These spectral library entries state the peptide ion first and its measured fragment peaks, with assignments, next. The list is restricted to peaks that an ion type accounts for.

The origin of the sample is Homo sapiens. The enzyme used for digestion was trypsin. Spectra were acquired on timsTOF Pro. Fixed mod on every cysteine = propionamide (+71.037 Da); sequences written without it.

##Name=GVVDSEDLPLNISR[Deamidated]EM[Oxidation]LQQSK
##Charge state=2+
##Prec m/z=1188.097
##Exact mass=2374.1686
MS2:
#1 234.14:0.09 "y2"
#2 362.20:0.05 "y3"
#3 490.27:0.07 "y4"
#4 603.35:0.14 "y5"
#5 684.29:0.11 "b7-H2O"
#6 702.30:0.25 "b7"
#7 750.39:0.06 "y6"
#8 797.36:0.21 "b8-H2O"
#9 815.38:1.00 "b8"
#10 879.41:0.05 "y7"
#11 1123.54:0.34 "y9"
#12 1139.56:0.07 "b11"
#13 1179.57:0.18 "precursor-NH3++"
#14 1252.64:0.16 "b12"
#15 1350.67:0.07 "y11"
#16 1560.80:0.24 "y13"
Probability correct: 0.90

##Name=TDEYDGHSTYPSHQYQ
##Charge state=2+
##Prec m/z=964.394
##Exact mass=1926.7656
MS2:
#1 310.14:0.10 "y2"
#2 420.19:0.14 "y3-H2O"
#3 438.20:0.31 "y3"
#4 575.26:0.14 "y4"
#5 624.22:0.09 "b5"
#6 652.78:0.17 "y11++"
#7 759.34:1.00 "y6"
#8 791.84:0.18 "y13++"
#9 809.83:0.20 "b14++"
#10 818.29:0.18 "b7"
#11 856.36:0.11 "y14++"
#12 882.34:0.11 "b15-H2O++"
#13 891.35:0.16 "b15++"
#14 891.85:0.20 "b15++ iso1"
#15 905.33:0.13 "b8"
#16 922.40:0.12 "y7"
#17 955.88:0.63 "precursor-NH3++"
#18 1006.38:0.22 "b9"
#19 1110.49:0.20 "y9"
#20 1151.44:0.13 "b10-H2O"
#21 1169.45:0.18 "b10"
Probability correct: 0.99